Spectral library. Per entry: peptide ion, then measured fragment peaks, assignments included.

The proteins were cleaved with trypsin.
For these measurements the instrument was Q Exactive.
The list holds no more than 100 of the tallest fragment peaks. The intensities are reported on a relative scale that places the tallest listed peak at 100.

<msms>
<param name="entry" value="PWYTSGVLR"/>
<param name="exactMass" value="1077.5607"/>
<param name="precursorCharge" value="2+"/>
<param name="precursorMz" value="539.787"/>
<peak_mz>101.070 102.055 110.072 120.081 125.071 126.008 129.102 130.064 130.086 132.080 136.076 143.118 143.456 147.112 157.096 159.112 167.081 170.059 173.128 175.119 177.101 187.144 201.122 205.097 211.121 215.138 217.187 244.128 251.150 256.144 265.115 271.176 284.139 315.176 317.174 405.196 442.240 444.287 531.322 632.369 691.373 718.729 795.434 963.523 981.509</peak_mz>
<abundance>5 12 17 43 58 2 21 8 11 5 39 3 2 14 3 6 3 3 9 25 3 5 3 4 3 3 3 6 3 51 3 4 31 7 31 3 7 6 12 35 4 4 100 5 47</abundance>
<assignment>"" "" "" "" "" "" "internal-GV-CO" "" "" "" "Y immonium" "" "" "" "internal-GV" "" "" "" "" "y1" "" "" "" "" "" "" "" "internal-SGV" "" "a2" "internal-YT" "y2-NH3" "b2" "" "" "" "" "y4" "y5" "y6" "" "" "y7" "" "y8"</assignment>
</msms>
Confidence: very high, 99%

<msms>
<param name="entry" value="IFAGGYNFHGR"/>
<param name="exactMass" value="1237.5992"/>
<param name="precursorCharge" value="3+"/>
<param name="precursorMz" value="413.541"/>
<peak_mz>101.071 102.055 110.072 112.087 120.081 129.066 129.102 130.087 136.076 141.066 147.113 175.119 186.087 191.118 193.098 195.088 201.122 205.102 210.818 212.116 219.114 232.141 233.165 250.118 261.159 278.115 282.106 285.134 315.662 321.222 352.173 369.200 380.159 397.191 445.698 490.231 516.267 613.280 630.313 631.308 641.279 694.781 793.376 850.389 907.417 908.409 978.448</peak_mz>
<abundance>2 1 12 1 100 6 4 1 49 4 1 8 2 12 6 2 2 2 1 1 3 13 18 1 2 3 1 1 1 2 5 16 1 1 3 1 15 3 22 1 2 1 4 6 20 9 3</abundance>
<assignment>"internal-AG-CO" "" "H immonium" "R-NH3 immonium" "F immonium" "internal-AG" "" "" "Y immonium" "" "" "y1" "internal-AGG" "internal-FA-CO" "" "internal-HG" "" "" "" "" "internal-FA" "y2" "a2" "internal-YN-CO" "b2" "internal-YN" "" "internal-FH" "y5²⁺" "" "y3-NH3" "y3" "" "y6²⁺" "y8-NH3²⁺" "" "y4" "y5-NH3" "y5" "" "" "" "y6" "y7" "y8" "" "y9"</assignment>
</msms>
Confidence: very high, 99%

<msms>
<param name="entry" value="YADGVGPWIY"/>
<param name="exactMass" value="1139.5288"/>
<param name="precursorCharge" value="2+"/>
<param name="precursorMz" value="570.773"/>
<peak_mz>80.306 84.081 86.097 91.055 110.072 119.050 120.081 123.044 127.087 129.102 130.065 130.087 136.076 147.044 147.113 155.082 159.092 165.055 173.129 182.082 187.087 203.103 207.113 215.139 235.108 244.094 244.130 256.145 261.160 272.124 272.176 284.140 289.156 295.166 297.156 313.166 315.167 325.151 341.161 343.163 350.135 362.135 388.294 395.209 397.224 407.156 415.198 426.250 435.190 447.202 454.245 460.220 461.205 476.228 478.230 497.252 504.219 506.226 517.242 518.235 527.335 535.252 545.237 548.214 563.247 575.263 578.296 594.269 601.325 619.288 632.307 633.267 642.292 647.282 660.300 665.305 683.311 690.287 704.306 800.369 803.379 818.383 828.365 846.377</peak_mz>
<abundance>6 3 100 3 3 4 6 3 3 4 10 1 58 4 3 11 19 30 1 45 2 2 11 1 9 2 2 10 3 4 3 16 4 7 2 9 3 1 40 3 6 2 5 4 4 7 2 8 1 3 5 4 4 2 12 2 2 7 1 3 1 1 2 5 5 2 2 2 3 2 2 2 1 4 2 2 1 2 2 2 1 2 7 8</abundance>
<assignment>"" "" "L/I immonium" "" "" "" "" "" "internal-GP-CO" "" "" "" "Y immonium" "" "" "internal-GP" "W immonium" "" "" "y1" "" "" "a2" "" "b2" "internal-ADG" "" "internal-PW-CO" "" "internal-DGV" "" "internal-PW" "" "y2" "" "" "" "" "internal-GPW" "internal-ADGV" "b3" "" "" "" "internal-PWI" "b4" "" "" "" "" "internal-GPWI" "" "" "" "a5" "" "" "b5" "" "" "" "a6" "b6-H2O" "" "b6" "" "y4" "" "" "" "a7" "" "b7-H2O" "" "b7" "" "" "" "" "" "" "a8" "b8-H2O" "b8"</assignment>
</msms>
Confidence: very high, 99%

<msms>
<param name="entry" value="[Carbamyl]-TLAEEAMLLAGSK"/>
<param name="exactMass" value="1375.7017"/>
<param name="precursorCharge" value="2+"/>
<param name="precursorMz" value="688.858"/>
<peak_mz>143.118 145.061 147.113 151.349 162.729 169.134 171.583 175.119 183.113 187.144 197.128 201.087 201.124 213.087 215.139 216.097 229.118 233.165 234.145 235.108 240.134 241.083 242.151 243.135 245.132 258.110 258.145 259.093 260.198 261.160 261.310 263.817 269.091 283.237 291.166 300.119 301.131 316.170 319.141 326.172 329.181 330.131 357.214 362.204 364.151 386.051 386.082 396.797 396.854 435.210 447.188 461.173 475.289 494.298 515.152 532.211 556.245 587.269 588.374 622.332 658.305 673.255 703.401 706.378 715.427 719.411 787.575 789.344 790.437 793.407 797.392 808.419 824.367 847.453 894.456 901.366 901.459 903.514 917.430 917.945 919.489 921.505 960.528 971.432 981.478 991.530 1003.468 1048.534 1049.439 1068.524 1119.577 1162.531 1264.627 1344.006 1357.577 1850.871</peak_mz>
<abundance>4 3 19 3 1 3 2 2 2 100 2 6 4 2 20 2 2 3 2 3 27 3 2 4 2 2 14 4 9 3 2 2 3 4 8 2 3 2 3 3 14 3 2 8 2 7 8 3 2 2 2 2 21 7 2 3 4 4 10 13 13 3 3 9 3 12 3 3 28 5 4 5 22 5 4 24 3 6 4 3 15 11 4 4 9 5 6 23 11 4 11 6 3 4 8 32</abundance>
<assignment>"" "b1" "y1" "" "" "" "" "" "" "" "" "" "" "" "" "internal-AGS" "" "" "y2" "" "b2-H2O" "" "internal-LAG" "" "" "" "b2" "" "" "" "" "" "" "" "y3" "" "" "internal-AML" "" "" "b3" "internal-AEE" "" "y4" "" "" "" "" "" "" "" "internal-EEAM" "y5" "" "" "" "" "b5" "y6" "" "b6" "" "" "" "" "y7" "" "b7" "" "" "" "" "" "" "" "" "" "" "" "" "y9" "" "" "" "" "" "" "y10" "" "" "y11" "" "" "" "" ""</assignment>
</msms>
Confidence: high, 90%

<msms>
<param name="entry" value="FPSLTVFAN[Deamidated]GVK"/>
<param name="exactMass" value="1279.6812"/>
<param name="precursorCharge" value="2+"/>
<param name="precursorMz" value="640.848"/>
<peak_mz>103.055 110.072 120.081 129.102 130.086 134.993 136.076 139.086 143.117 147.112 157.097 165.432 167.081 171.113 173.128 175.118 183.112 185.092 195.263 197.129 199.107 201.123 203.102 215.139 217.133 229.117 245.128 246.181 246.471 263.103 270.147 280.165 284.161 285.394 296.193 297.155 303.202 314.150 317.175 332.159 381.211 383.232 399.226 400.219 418.229 489.265 567.315 618.327 636.332 735.402 746.389 809.398 836.452 949.530 1036.557 1110.613</peak_mz>
<abundance>4 3 100 30 23 5 16 4 4 42 21 2 18 4 46 14 13 30 3 3 3 42 6 10 30 4 19 7 3 3 3 18 10 3 4 3 45 16 5 15 11 5 8 8 60 24 9 4 50 20 4 7 41 14 36 8</abundance>
<assignment>"" "" "F immonium" "y1-H2O" "y1-NH3" "" "" "" "" "y1" "internal-GV" "" "internal-PS-H2O" "" "internal-SL-CO" "" "internal-SL-H2O" "internal-PS" "" "internal-LT-H2O" "" "internal-SL" "" "internal-LT" "a2" "" "b2" "y2" "" "" "" "" "" "" "" "" "y3" "b3-H2O" "" "b3" "" "" "internal-PSLT" "y4-H2O" "y4" "y5" "y11²⁺" "" "y6" "y7" "" "" "y8" "y9" "y10" ""</assignment>
</msms>
Confidence: very high, 99%

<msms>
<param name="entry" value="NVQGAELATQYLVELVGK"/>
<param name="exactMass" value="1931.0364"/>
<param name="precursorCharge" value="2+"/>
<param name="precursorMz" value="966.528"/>
<peak_mz>136.075 141.102 147.113 151.360 175.119 185.166 186.088 186.124 199.167 199.178 201.087 204.135 210.306 211.145 213.161 214.119 227.067 228.135 240.098 257.124 268.991 269.128 301.626 313.150 342.178 342.201 380.880 392.943 392.966 392.995 393.079 400.914 416.287 428.285 555.136 614.398 621.908 638.646 735.057 758.394 900.494 911.484 915.489 945.408 1139.993 1149.646 1155.318 1175.572 1220.687 1228.623 1333.781 1571.767 1571.976 1590.860</peak_mz>
<abundance>100 14 16 13 19 12 19 74 38 45 14 29 12 22 18 25 12 13 16 13 24 16 14 17 31 16 17 29 35 53 21 15 25 29 20 23 17 21 22 21 27 29 78 24 30 65 30 35 50 41 47 40 74 39</abundance>
<assignment>"Y immonium" "" "y1" "" "" "" "" "a2" "" "" "" "y2" "" "" "" "b2" "" "" "" "internal-QGA" "" "" "" "" "b3" "internal-LVE" "" "" "" "" "" "" "y4" "" "" "" "" "" "" "" "y17-H2O²⁺" "" "" "" "" "y10" "" "b11" "y11" "" "y12" "" "" "y15"</assignment>
</msms>
Confidence: very high, 99%